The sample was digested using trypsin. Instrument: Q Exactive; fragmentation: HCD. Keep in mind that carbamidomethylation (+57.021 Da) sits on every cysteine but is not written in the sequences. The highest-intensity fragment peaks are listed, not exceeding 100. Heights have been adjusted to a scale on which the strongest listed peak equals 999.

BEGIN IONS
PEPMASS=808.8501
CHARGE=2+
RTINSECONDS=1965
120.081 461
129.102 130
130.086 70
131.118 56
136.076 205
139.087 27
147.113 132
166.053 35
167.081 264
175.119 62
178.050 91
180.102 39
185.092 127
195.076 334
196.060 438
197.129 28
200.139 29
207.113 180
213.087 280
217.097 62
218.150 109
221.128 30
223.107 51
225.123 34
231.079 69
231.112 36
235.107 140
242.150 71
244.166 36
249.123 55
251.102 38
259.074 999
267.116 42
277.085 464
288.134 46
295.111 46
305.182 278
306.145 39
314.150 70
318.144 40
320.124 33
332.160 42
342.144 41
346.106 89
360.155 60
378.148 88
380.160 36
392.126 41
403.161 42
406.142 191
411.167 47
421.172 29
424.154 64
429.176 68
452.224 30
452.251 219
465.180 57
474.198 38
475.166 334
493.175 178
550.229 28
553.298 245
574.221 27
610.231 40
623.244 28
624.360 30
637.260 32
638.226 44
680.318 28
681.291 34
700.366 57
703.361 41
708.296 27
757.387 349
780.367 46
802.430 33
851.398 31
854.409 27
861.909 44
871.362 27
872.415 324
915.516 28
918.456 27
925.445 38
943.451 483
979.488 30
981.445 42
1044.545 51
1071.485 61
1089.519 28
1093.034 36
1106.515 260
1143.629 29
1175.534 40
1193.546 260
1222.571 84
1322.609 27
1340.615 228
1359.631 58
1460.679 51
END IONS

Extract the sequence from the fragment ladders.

The uncharged mass of the precursor at m/z 808.8501 (2+) is 1615.686 Da.

y series, read from the C-terminus, beginning at water plus a proton (19.018):
y1 147.113: +128.095 = K
y2 218.150: +71.037 = A
y3 305.182: +87.032 = S
y4 452.251: +147.069 = F
y5 553.298: +101.047 = T
y6 700.366: +147.068 = F
y7 757.387: +57.021 = G
y8 872.415: +115.028 = D
y9 943.451: +71.036 = A
y10 1106.515: +163.064 = Y
y11 1193.546: +87.031 = S
y12 1340.615: +147.069 = F
Whole peptide (MH+) minus the last y ion: 276.08 = a gap (could be E + M(+15.99), in either order)

From a start of one proton (1.007), the b ions read from the N-terminal end:
b2 277.085: +276.078 = a gap (could be E + M(+15.99), in either order)
b3 424.154: +147.069 = F

That gives [276.078]FSYADGFTFSAK; these steps do not settle the rest.

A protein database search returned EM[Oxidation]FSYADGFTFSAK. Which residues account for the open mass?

276.078 Da is EM[Oxidation], whose residues add up to 276.078.
The peptide's calculated mass is 1615.686 Da.

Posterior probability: 99%
Labelled peaks: 120.081 is immonium F; 129.102 is y1-H2O; 130.086 is y1-NH3; 136.076 is immonium Y; 147.113 is y1; 200.139 is y2-H2O; 207.113 is int(FS-CO); 213.087 is b2-CH4SO; 217.097 is int(FS-H2O); 218.150 is y2; 221.128 is int(FT-CO); 223.107 is int(SY-CO); 231.112 is int(FT-H2O); 235.107 is int(FS); 249.123 is int(FT); 251.102 is int(SY); 259.074 is b2-H2O; 267.116 is int(M[Oxidation]F-CO); 277.085 is b2; 288.134 is int(GFT-H2O); 295.111 is int(M[Oxidation]F); 305.182 is y3; 306.145 is int(GFT); 320.124 is int(DGF); 360.155 is b3-CH4SO; 406.142 is b3-H2O; 421.172 is int(DGFT); 424.154 is b3; 452.251 is y4; 493.175 is b4-H2O; 553.298 is y5; 681.291 is b6-CH4SO; 700.366 is y6; 757.387 is y7; 854.409 is y8-H2O; 872.415 is y8; 925.445 is y9-H2O; 943.451 is y9; 1106.515 is y10; 1175.534 is y11-H2O; 1193.546 is y11; 1322.609 is y12-H2O; 1340.615 is y12